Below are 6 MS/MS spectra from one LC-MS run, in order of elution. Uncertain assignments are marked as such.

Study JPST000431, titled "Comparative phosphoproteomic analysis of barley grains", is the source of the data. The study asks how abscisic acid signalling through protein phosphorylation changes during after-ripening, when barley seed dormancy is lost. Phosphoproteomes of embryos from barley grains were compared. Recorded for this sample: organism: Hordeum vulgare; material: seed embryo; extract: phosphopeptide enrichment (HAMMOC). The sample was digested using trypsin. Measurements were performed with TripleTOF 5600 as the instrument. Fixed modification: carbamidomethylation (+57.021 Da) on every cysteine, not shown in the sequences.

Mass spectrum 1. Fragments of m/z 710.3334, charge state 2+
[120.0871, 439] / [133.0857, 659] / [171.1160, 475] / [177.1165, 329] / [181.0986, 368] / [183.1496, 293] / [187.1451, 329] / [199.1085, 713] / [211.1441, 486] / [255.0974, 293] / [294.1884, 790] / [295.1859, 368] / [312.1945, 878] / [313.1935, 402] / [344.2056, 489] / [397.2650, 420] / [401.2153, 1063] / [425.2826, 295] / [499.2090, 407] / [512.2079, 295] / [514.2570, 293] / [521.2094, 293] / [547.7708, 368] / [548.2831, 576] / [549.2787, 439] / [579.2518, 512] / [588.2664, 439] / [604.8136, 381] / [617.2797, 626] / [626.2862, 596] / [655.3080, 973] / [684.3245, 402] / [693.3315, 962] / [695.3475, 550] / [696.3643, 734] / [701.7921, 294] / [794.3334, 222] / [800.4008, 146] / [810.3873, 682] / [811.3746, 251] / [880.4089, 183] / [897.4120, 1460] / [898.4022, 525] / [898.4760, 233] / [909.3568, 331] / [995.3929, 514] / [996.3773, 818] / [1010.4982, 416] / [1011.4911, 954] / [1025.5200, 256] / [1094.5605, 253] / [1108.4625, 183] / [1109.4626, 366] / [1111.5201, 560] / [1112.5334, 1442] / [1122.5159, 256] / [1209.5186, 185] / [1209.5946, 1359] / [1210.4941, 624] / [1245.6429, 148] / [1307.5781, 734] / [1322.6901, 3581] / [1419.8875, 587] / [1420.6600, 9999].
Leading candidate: LPTLSDFFGGS[Phospho]AK 95%
Formula: C62H95N14O22P | Precursor mass error: +2.8 ppm | Explained intensity: 18% | Cleavages seen: 3 of 12
Matched peaks:
[120.0871, 439] unassigned / [133.0857, 659] unassigned / [171.1160, 475] unassigned / [177.1165, 329] unassigned / [181.0986, 368] unassigned / [183.1496, 293] a2 / [187.1451, 329] unassigned / [199.1085, 713] unassigned / [211.1441, 486] b2 / [255.0974, 293] unassigned / [294.1884, 790] unassigned / [295.1859, 368] unassigned / [312.1945, 878] b3 / [313.1935, 402] unassigned / [344.2056, 489] unassigned / [397.2650, 420] unassigned / [401.2153, 1063] y5-H3PO4 / [425.2826, 295] b4 / [499.2090, 407] unassigned / [512.2079, 295] unassigned / [514.2570, 293] unassigned / [521.2094, 293] unassigned / [547.7708, 368] unassigned / [548.2831, 576] y6-H3PO4 / [549.2787, 439] unassigned / [579.2518, 512] unassigned / [588.2664, 439] unassigned / [604.8136, 381] unassigned / [617.2797, 626] unassigned / [626.2862, 596] unassigned / [655.3080, 973] unassigned / [684.3245, 402] unassigned / [693.3315, 962] unassigned / [695.3475, 550] y7-H3PO4 / [696.3643, 734] unassigned / [701.7921, 294] unassigned / [794.3334, 222] unassigned / [800.4008, 146] unassigned / [810.3873, 682] y8-H3PO4 / [811.3746, 251] unassigned / [880.4089, 183] unassigned / [897.4120, 1460] y9-H3PO4 / [898.4022, 525] unassigned / [898.4760, 233] unassigned / [909.3568, 331] unassigned / [995.3929, 514] y9 / [996.3773, 818] unassigned / [1010.4982, 416] y10-H3PO4 / [1011.4911, 954] unassigned / [1025.5200, 256] unassigned / [1094.5605, 253] unassigned / [1108.4625, 183] y10 / [1109.4626, 366] unassigned / [1111.5201, 560] y11-H3PO4 / [1112.5334, 1442] unassigned / [1122.5159, 256] unassigned / [1209.5186, 185] y11 / [1209.5946, 1359] unassigned / [1210.4941, 624] unassigned / [1245.6429, 148] unassigned / [1307.5781, 734] unassigned / [1322.6901, 3581] unassigned / [1419.8875, 587] unassigned / [1420.6600, 9999] unassigned.

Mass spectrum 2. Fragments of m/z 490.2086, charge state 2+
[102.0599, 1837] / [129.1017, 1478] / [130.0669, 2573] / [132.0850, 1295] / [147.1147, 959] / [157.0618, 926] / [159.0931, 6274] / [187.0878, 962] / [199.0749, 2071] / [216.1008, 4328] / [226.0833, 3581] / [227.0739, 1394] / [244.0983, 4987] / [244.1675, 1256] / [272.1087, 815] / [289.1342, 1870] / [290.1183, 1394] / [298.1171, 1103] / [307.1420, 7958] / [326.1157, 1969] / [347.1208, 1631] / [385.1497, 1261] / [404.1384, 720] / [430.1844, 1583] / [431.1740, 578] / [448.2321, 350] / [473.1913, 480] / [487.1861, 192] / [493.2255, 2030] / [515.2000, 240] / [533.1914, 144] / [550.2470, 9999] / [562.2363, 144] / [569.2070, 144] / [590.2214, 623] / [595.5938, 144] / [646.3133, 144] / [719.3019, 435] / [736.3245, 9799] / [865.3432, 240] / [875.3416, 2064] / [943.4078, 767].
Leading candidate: NEWGWCK 99%
Formula: C44H58N12O12S | Precursor mass error: +0.9 ppm | Explained intensity: 64% | Cleavages seen: 5 of 6 | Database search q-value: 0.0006
Matched peaks:
[102.0599, 1837] unassigned / [129.1017, 1478] y1-H2O / [130.0669, 2573] unassigned / [132.0850, 1295] unassigned / [147.1147, 959] y1 / [157.0618, 926] unassigned / [159.0931, 6274] immonium W / [187.0878, 962] unassigned / [199.0749, 2071] unassigned / [216.1008, 4328] a2 / [226.0833, 3581] b2-H2O / [227.0739, 1394] unassigned / [244.0983, 4987] unassigned / [244.1675, 1256] unassigned / [272.1087, 815] unassigned / [289.1342, 1870] y2-H2O / [290.1183, 1394] y2-NH3 / [298.1171, 1103] unassigned / [307.1420, 7958] y2 / [326.1157, 1969] unassigned / [347.1208, 1631] int(WC) / [385.1497, 1261] unassigned / [404.1384, 720] int(GWC) / [430.1844, 1583] unassigned / [431.1740, 578] unassigned / [448.2321, 350] unassigned / [473.1913, 480] unassigned / [487.1861, 192] b4 / [493.2255, 2030] y3 / [515.2000, 240] unassigned / [533.1914, 144] unassigned / [550.2470, 9999] y4 / [562.2363, 144] unassigned / [569.2070, 144] unassigned / [590.2214, 623] int(WGWC) / [595.5938, 144] unassigned / [646.3133, 144] unassigned / [719.3019, 435] y5-NH3 / [736.3245, 9799] y5 / [865.3432, 240] unassigned / [875.3416, 2064] unassigned / [943.4078, 767] unassigned.

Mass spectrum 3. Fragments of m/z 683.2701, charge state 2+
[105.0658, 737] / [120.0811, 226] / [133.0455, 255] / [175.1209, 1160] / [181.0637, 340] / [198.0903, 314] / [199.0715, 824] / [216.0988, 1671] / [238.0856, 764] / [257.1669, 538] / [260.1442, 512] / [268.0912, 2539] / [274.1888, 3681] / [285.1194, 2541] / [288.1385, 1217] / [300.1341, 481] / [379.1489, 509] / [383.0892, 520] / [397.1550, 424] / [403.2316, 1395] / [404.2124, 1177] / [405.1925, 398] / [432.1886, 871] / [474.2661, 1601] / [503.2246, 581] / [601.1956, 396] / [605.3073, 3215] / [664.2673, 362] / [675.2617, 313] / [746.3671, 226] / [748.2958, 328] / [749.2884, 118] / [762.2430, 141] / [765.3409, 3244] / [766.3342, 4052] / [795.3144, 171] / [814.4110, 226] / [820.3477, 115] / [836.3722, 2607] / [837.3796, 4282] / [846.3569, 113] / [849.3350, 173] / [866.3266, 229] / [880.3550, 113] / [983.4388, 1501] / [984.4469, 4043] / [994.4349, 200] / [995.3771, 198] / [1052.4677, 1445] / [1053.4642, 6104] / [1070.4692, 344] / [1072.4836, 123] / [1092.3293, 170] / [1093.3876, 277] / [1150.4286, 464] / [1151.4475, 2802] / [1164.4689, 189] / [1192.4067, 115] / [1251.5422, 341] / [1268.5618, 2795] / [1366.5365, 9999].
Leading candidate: SQS[Phospho]FACMAEVR 99%
Formula: C52H85N16O21PS2 | Precursor mass error: +0.2 ppm | Explained intensity: 37% | Cleavages seen: 9 of 10 | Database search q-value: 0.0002
Matched peaks:
[105.0658, 737] unassigned / [120.0811, 226] immonium F / [133.0455, 255] unassigned / [175.1209, 1160] y1 / [181.0637, 340] unassigned / [198.0903, 314] b2-H2O / [199.0715, 824] b2-NH3 / [216.0988, 1671] b2 / [238.0856, 764] unassigned / [257.1669, 538] unassigned / [260.1442, 512] unassigned / [268.0912, 2539] unassigned / [274.1888, 3681] y2 / [285.1194, 2541] b3-H3PO4 / [288.1385, 1217] unassigned / [300.1341, 481] unassigned / [379.1489, 509] unassigned / [383.0892, 520] b3 / [397.1550, 424] unassigned / [403.2316, 1395] y3 / [404.2124, 1177] unassigned / [405.1925, 398] unassigned / [432.1886, 871] b4-H3PO4 / [474.2661, 1601] y4 / [503.2246, 581] b5-H3PO4 / [601.1956, 396] b5 / [605.3073, 3215] y5 / [664.2673, 362] unassigned / [675.2617, 313] unassigned / [746.3671, 226] unassigned / [748.2958, 328] unassigned / [749.2884, 118] unassigned / [762.2430, 141] unassigned / [765.3409, 3244] y6 / [766.3342, 4052] unassigned / [795.3144, 171] unassigned / [814.4110, 226] unassigned / [820.3477, 115] unassigned / [836.3722, 2607] y7 / [837.3796, 4282] unassigned / [846.3569, 113] unassigned / [849.3350, 173] unassigned / [866.3266, 229] unassigned / [880.3550, 113] unassigned / [983.4388, 1501] y8 / [984.4469, 4043] unassigned / [994.4349, 200] unassigned / [995.3771, 198] unassigned / [1052.4677, 1445] y9-H3PO4 / [1053.4642, 6104] unassigned / [1070.4692, 344] unassigned / [1072.4836, 123] unassigned / [1092.3293, 170] unassigned / [1093.3876, 277] unassigned / [1150.4286, 464] y9 / [1151.4475, 2802] unassigned / [1164.4689, 189] unassigned / [1192.4067, 115] unassigned / [1251.5422, 341] unassigned / [1268.5618, 2795] unassigned / [1366.5365, 9999] unassigned.

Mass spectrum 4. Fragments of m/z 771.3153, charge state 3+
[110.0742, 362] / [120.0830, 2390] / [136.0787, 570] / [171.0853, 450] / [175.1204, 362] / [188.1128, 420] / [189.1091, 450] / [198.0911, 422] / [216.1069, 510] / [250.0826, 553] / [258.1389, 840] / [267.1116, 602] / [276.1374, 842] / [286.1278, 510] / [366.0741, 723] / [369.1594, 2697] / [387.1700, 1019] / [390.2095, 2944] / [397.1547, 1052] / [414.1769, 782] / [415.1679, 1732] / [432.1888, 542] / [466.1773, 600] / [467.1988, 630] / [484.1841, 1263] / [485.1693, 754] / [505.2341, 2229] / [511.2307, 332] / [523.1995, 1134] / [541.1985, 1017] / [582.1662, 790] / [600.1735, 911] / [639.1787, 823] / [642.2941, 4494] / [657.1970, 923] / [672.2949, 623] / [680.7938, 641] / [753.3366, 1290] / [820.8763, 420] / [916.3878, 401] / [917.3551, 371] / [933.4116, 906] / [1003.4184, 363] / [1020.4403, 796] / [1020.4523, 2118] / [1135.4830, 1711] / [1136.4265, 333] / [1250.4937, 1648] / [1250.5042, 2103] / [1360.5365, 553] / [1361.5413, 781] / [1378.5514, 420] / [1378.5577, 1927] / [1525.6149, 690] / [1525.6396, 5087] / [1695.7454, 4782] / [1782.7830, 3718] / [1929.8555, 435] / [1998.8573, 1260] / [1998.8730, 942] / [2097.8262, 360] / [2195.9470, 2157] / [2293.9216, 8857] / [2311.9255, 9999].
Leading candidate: QS[Phospho]SFSGLFQDDSYQHDTNR 55%; else QSS[Phospho]FSGLFQDDSYQHDTNR 35%; else QSSFS[Phospho]GLFQDDSYQHDTNR 5%
Matched peaks for the leading candidate:
[110.0742, 362] immonium H / [120.0830, 2390] immonium F / [136.0787, 570] unassigned / [171.0853, 450] unassigned / [175.1204, 362] y1 / [188.1128, 420] unassigned / [189.1091, 450] unassigned / [198.0911, 422] b2-H3PO4 / [216.1069, 510] unassigned / [250.0826, 553] unassigned / [258.1389, 840] unassigned / [267.1116, 602] unassigned / [276.1374, 842] int(FQ) / [286.1278, 510] unassigned / [366.0741, 723] b3-NH3 / [369.1594, 2697] unassigned / [387.1700, 1019] unassigned / [390.2095, 2944] y3 / [397.1547, 1052] unassigned / [414.1769, 782] unassigned / [415.1679, 1732] unassigned / [432.1888, 542] b4-H3PO4 / [466.1773, 600] unassigned / [467.1988, 630] unassigned / [484.1841, 1263] unassigned / [485.1693, 754] unassigned / [505.2341, 2229] y4 / [511.2307, 332] unassigned / [523.1995, 1134] unassigned / [541.1985, 1017] unassigned / [582.1662, 790] unassigned / [600.1735, 911] b5-NH3 / [639.1787, 823] unassigned / [642.2941, 4494] y5 / [657.1970, 923] b6-NH3 / [672.2949, 623] unassigned / [680.7938, 641] unassigned / [753.3366, 1290] y6-NH3 / [820.8763, 420] unassigned / [916.3878, 401] y7-NH3 / [917.3551, 371] b8-NH3 / [933.4116, 906] y7 / [1003.4184, 363] y8-NH3 / [1020.4403, 796] b18-H3PO4 2+ / [1020.4523, 2118] y8 / [1135.4830, 1711] y9 / [1136.4265, 333] unassigned / [1250.4937, 1648] unassigned / [1250.5042, 2103] y10 / [1360.5365, 553] y11-H2O / [1361.5413, 781] y11-NH3 / [1378.5514, 420] unassigned / [1378.5577, 1927] y11 / [1525.6149, 690] unassigned / [1525.6396, 5087] y12 / [1695.7454, 4782] y14 / [1782.7830, 3718] y15 / [1929.8555, 435] y16 / [1998.8573, 1260] y17-H2O / [1998.8730, 942] unassigned / [2097.8262, 360] unassigned / [2195.9470, 2157] unassigned / [2293.9216, 8857] unassigned / [2311.9255, 9999] precursor.

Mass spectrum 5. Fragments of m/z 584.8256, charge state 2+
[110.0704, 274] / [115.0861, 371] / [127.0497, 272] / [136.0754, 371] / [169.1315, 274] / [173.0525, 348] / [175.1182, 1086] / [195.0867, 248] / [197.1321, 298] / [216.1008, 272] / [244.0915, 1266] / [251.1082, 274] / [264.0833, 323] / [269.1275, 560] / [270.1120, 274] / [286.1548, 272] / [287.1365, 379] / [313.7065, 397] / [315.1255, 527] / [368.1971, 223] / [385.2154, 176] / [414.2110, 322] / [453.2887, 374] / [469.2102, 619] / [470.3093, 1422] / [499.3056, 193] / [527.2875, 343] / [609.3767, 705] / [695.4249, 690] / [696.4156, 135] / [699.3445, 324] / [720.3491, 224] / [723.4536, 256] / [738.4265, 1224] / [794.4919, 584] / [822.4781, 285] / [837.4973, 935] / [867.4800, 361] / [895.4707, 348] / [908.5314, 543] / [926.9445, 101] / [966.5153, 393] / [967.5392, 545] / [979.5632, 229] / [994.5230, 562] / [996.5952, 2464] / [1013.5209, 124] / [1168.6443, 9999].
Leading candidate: GDAAVERPVVR 99%
Formula: C49H85N17O16 | Precursor mass error: +0.5 ppm | Explained intensity: 71% | Cleavages seen: 7 of 10 | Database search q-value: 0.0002
Matched peaks:
[110.0704, 274] unassigned / [115.0861, 371] unassigned / [127.0497, 272] unassigned / [136.0754, 371] unassigned / [169.1315, 274] unassigned / [173.0525, 348] b2 / [175.1182, 1086] y1 / [195.0867, 248] unassigned / [197.1321, 298] unassigned / [216.1008, 272] a3 / [244.0915, 1266] b3 / [251.1082, 274] unassigned / [264.0833, 323] unassigned / [269.1275, 560] unassigned / [270.1120, 274] unassigned / [286.1548, 272] unassigned / [287.1365, 379] unassigned / [313.7065, 397] y5 2+ / [315.1255, 527] b4 / [368.1971, 223] unassigned / [385.2154, 176] int(VER) / [414.2110, 322] unassigned / [453.2887, 374] y4-NH3 / [469.2102, 619] unassigned / [470.3093, 1422] y4 / [499.3056, 193] unassigned / [527.2875, 343] unassigned / [609.3767, 705] y5-NH3 / [695.4249, 690] unassigned / [696.4156, 135] unassigned / [699.3445, 324] b7 / [720.3491, 224] unassigned / [723.4536, 256] unassigned / [738.4265, 1224] y6-NH3 / [794.4919, 584] unassigned / [822.4781, 285] unassigned / [837.4973, 935] y7-NH3 / [867.4800, 361] unassigned / [895.4707, 348] b9 / [908.5314, 543] y8-NH3 / [926.9445, 101] unassigned / [966.5153, 393] unassigned / [967.5392, 545] unassigned / [979.5632, 229] y9-NH3 / [994.5230, 562] b10 / [996.5952, 2464] y9 / [1013.5209, 124] unassigned / [1168.6443, 9999] precursor.

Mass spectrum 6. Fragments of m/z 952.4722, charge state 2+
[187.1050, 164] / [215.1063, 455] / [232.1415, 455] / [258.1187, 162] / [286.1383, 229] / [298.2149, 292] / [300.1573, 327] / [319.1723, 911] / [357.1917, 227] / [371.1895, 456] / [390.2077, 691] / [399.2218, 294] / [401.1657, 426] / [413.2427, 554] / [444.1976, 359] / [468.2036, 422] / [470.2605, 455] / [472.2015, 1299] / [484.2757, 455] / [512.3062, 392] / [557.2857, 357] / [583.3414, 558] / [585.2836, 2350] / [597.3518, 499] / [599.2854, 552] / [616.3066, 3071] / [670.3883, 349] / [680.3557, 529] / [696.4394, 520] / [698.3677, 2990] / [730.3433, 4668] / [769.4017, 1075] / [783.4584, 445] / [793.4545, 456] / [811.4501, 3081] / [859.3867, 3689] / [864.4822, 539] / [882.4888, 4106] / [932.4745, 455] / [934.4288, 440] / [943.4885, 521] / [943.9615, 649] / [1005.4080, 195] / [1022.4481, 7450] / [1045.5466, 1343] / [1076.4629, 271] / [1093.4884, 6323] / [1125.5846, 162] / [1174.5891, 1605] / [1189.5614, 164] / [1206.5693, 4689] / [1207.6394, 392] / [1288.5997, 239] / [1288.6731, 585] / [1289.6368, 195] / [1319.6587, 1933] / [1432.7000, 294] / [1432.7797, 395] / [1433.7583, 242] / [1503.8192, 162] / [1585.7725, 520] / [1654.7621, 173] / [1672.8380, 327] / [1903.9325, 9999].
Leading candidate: DVADALLLAYENPEASGR 99%
Formula: C82H130N22O30 | Precursor mass error: -1.3 ppm | Explained intensity: 85% | Cleavages seen: 14 of 17 | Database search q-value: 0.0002
Matched peaks:
[187.1050, 164] a2 / [215.1063, 455] b2 / [232.1415, 455] y2 / [258.1187, 162] unassigned / [286.1383, 229] b3 / [298.2149, 292] unassigned / [300.1573, 327] unassigned / [319.1723, 911] y3 / [357.1917, 227] unassigned / [371.1895, 456] int(ADAL) / [390.2077, 691] y4 / [399.2218, 294] unassigned / [401.1657, 426] b4 / [413.2427, 554] unassigned / [444.1976, 359] unassigned / [468.2036, 422] unassigned / [470.2605, 455] unassigned / [472.2015, 1299] b5 / [484.2757, 455] unassigned / [512.3062, 392] unassigned / [557.2857, 357] unassigned / [583.3414, 558] unassigned / [585.2836, 2350] b6 / [597.3518, 499] unassigned / [599.2854, 552] y6-NH3 / [616.3066, 3071] y6 / [670.3883, 349] unassigned / [680.3557, 529] b7-H2O / [696.4394, 520] unassigned / [698.3677, 2990] b7 / [730.3433, 4668] y7 / [769.4017, 1075] unassigned / [783.4584, 445] a8 / [793.4545, 456] b8-H2O / [811.4501, 3081] b8 / [859.3867, 3689] y8 / [864.4822, 539] b9-H2O / [882.4888, 4106] b9 / [932.4745, 455] unassigned / [934.4288, 440] unassigned / [943.4885, 521] unassigned / [943.9615, 649] precursor-NH3 2+ / [1005.4080, 195] y9-NH3 / [1022.4481, 7450] y9 / [1045.5466, 1343] b10 / [1076.4629, 271] y10-NH3 / [1093.4884, 6323] y10 / [1125.5846, 162] unassigned / [1174.5891, 1605] b11 / [1189.5614, 164] y11-NH3 / [1206.5693, 4689] y11 / [1207.6394, 392] unassigned / [1288.5997, 239] unassigned / [1288.6731, 585] unassigned / [1289.6368, 195] unassigned / [1319.6587, 1933] y12 / [1432.7000, 294] unassigned / [1432.7797, 395] unassigned / [1433.7583, 242] unassigned / [1503.8192, 162] unassigned / [1585.7725, 520] b15 / [1654.7621, 173] unassigned / [1672.8380, 327] unassigned / [1903.9325, 9999] precursor.